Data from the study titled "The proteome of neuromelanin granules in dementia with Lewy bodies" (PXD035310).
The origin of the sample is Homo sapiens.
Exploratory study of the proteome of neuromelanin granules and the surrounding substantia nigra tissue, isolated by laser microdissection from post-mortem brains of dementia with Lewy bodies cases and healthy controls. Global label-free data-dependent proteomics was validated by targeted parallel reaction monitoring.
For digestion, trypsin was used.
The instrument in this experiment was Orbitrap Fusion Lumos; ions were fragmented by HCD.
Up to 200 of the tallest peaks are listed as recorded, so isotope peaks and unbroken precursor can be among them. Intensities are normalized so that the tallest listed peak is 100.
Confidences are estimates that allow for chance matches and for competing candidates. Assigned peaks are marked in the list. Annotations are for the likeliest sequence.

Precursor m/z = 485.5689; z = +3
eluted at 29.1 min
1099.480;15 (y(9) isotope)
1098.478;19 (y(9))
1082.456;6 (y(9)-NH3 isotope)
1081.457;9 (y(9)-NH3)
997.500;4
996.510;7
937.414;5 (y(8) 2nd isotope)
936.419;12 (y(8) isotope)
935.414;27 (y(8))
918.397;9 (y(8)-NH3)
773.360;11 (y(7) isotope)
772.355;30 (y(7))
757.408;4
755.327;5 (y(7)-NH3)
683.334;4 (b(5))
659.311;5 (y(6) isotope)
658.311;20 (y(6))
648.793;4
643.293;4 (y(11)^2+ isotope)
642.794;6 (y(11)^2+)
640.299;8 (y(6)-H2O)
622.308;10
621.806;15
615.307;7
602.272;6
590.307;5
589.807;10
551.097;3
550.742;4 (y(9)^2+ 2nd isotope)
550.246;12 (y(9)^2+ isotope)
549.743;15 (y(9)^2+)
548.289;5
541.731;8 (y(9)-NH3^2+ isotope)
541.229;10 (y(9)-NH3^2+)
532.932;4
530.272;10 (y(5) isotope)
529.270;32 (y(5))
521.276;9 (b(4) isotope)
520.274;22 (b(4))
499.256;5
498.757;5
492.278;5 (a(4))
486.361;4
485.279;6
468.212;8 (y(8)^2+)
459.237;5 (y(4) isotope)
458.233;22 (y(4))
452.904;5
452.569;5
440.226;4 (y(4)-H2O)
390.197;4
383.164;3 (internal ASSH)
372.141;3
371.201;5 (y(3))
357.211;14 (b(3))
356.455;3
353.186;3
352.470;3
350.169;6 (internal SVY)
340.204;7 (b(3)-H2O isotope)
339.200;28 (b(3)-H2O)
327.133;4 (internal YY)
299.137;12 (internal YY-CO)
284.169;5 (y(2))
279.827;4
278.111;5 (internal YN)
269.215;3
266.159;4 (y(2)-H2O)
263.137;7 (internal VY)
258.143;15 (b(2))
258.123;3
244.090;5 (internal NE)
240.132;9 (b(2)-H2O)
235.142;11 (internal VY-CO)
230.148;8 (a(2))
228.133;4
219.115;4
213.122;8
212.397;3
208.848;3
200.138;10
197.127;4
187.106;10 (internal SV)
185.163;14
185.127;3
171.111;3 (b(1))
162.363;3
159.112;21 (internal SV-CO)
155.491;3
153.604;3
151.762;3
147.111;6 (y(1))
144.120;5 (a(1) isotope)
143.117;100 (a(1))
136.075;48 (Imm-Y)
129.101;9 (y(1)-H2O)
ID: (+57.02)-ISVYYNEASSHK (0.90)
Modifications: carbamidomethylation on the N-terminus
Elemental formula: C64H95N17O22
Calculated mass: 1453.6838 Da
Error: +0.8 ppm
From protein: Tubulin beta-3 chain (TUBB3, Q13509)
Location: 47-58
Taxon: Homo sapiens
Order not fixed by the main ion series: none